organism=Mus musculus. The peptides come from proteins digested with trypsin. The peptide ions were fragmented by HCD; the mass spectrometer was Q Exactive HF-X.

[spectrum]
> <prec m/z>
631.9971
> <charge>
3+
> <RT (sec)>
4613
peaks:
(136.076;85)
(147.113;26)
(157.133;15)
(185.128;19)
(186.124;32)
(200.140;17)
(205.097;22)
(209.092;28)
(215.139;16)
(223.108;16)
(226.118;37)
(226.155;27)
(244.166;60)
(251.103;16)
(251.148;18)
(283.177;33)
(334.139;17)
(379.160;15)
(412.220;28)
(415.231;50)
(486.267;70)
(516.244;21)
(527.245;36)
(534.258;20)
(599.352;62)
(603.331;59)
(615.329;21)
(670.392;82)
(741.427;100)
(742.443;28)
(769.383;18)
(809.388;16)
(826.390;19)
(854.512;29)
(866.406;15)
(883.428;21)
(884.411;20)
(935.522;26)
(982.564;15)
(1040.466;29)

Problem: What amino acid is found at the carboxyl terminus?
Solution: K (lysine).

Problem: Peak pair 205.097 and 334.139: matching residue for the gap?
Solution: Taking the difference yields 129.042, in agreement with glutamate (E), residue mass 129.043.

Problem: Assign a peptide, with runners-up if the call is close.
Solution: FGETVSYQQLAALAGNPK
Confidence: near certain

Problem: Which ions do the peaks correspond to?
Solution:
ion	m/z
y(8)	741.427
imm Y	136.076
y(7)	670.392
y(5)	486.267
y(6)	599.352
y(2)	244.166
y(4)	415.231
y(9)	854.512
b(9)	1040.466
y(2)-H2O	226.155
y(1)	147.113
b(2)	205.097
b(5)-H2O	516.244
b(5)	534.258
internal LA	185.128
b(3)	334.139
internal SY-CO	223.108
internal SY	251.103
internal SYQ	379.160
y(10)	982.564
internal LA-CO	157.133

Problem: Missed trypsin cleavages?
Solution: No site was missed.

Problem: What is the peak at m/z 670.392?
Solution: For m/z 670.392, the assignment is y(7): the last 7 residues (ALAGNPK), charge 1+.